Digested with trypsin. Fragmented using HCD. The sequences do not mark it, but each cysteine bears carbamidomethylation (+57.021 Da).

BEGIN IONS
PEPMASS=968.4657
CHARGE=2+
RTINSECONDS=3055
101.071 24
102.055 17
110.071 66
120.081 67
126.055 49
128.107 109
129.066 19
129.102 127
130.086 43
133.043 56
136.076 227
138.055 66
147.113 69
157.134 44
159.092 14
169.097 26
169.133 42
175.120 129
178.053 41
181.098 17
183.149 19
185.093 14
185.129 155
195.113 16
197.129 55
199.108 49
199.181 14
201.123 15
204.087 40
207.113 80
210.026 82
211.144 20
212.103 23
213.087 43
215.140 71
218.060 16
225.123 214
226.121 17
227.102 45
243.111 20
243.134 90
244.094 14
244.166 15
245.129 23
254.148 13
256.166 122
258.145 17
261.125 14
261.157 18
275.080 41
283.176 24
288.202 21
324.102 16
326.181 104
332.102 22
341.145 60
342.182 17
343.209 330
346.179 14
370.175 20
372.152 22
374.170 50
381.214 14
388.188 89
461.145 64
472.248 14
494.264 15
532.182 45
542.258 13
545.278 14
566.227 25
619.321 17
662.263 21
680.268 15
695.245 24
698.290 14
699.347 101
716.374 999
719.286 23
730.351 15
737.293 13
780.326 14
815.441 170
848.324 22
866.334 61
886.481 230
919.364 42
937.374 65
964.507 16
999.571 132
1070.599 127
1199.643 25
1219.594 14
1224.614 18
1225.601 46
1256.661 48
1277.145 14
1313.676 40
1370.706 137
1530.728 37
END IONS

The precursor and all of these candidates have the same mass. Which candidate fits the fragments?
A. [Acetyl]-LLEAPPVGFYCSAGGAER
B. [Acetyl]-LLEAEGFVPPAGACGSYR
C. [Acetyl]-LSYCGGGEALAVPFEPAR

Answer: C ([Acetyl]-LSYCGGGEALAVPFEPAR). Match counts for b and y ions: 1 for A, 1 for B and 20 for C.

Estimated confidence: firm
Peaks accounted for:
* 102.055 = immonium E
* 120.081 = immonium F
* 128.107 = a1
* 133.043 = immonium C(cam)
* 136.076 = immonium Y
* 157.134 = int. AL-CO
* 169.097 = int. PA
* 169.133 = int. VP-CO
* 175.120 = y1
* 185.129 = int. AL
* 197.129 = int. VP
* 199.108 = int. EP-CO
* 215.140 = a2
* 218.060 = int. CG
* 225.123 = b2-H2O
* 227.102 = int. EP
* 243.134 = b2
* 244.094 = int. GGE
* 245.129 = int. PF
* 256.166 = int. ALA
* 275.080 = int. CGG
* 324.102 = int. YC
* 326.181 = y3-NH3
* 332.102 = int. CGGG
* 343.209 = y3
* 374.170 = int. PFE
* 388.188 = b3-H2O
* 472.248 = y4
* 542.258 = int. PFEPA
* 566.227 = b4
* 619.321 = y5
* 662.263 = b6-H2O
* 680.268 = b6
* 699.347 = y6-NH3
* 716.374 = y6
* 719.286 = b7-H2O
* 737.293 = b7
* 815.441 = y7
* 848.324 = b8-H2O
* 866.334 = b8
* 886.481 = y8
* 919.364 = b9-H2O
* 937.374 = b9
* 999.571 = y9
* 1070.599 = y10
* 1199.643 = y11
* 1256.661 = y12
* 1313.676 = y13
* 1370.706 = y14
* 1530.728 = y15